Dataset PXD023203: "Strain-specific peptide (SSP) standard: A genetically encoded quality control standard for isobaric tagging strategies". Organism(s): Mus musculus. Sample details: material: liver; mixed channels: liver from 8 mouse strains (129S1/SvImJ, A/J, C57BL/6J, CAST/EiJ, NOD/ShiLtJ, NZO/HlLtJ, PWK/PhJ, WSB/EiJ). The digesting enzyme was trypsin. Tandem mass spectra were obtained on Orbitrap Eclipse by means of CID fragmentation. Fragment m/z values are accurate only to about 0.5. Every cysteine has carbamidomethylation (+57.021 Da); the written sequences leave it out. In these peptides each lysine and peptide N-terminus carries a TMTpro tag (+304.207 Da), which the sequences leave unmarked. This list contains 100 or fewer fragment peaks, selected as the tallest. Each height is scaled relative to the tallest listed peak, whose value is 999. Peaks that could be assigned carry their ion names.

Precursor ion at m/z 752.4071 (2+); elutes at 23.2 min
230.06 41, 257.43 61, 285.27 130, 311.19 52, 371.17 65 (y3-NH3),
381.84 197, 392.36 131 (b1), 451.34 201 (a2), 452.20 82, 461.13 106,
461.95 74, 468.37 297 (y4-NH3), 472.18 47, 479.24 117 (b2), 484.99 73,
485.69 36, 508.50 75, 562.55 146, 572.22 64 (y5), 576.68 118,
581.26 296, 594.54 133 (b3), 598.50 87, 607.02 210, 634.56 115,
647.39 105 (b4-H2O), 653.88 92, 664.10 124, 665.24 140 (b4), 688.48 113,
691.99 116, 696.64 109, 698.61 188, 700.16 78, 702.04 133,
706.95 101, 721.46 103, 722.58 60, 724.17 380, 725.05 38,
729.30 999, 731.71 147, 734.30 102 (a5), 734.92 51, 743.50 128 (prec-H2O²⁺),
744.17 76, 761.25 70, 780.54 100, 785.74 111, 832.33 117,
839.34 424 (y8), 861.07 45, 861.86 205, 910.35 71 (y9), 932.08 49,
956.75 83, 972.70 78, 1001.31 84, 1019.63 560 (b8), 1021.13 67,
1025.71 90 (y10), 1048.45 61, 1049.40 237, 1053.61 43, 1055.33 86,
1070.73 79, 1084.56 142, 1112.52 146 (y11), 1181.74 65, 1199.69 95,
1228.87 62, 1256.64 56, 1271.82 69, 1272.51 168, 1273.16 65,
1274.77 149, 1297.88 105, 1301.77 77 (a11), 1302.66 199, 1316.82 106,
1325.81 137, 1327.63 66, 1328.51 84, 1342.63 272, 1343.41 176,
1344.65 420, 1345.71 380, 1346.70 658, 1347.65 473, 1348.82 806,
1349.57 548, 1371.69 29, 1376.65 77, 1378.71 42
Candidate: SSS(fo)APVASPNVR - strong
Modified residues: formylation on S3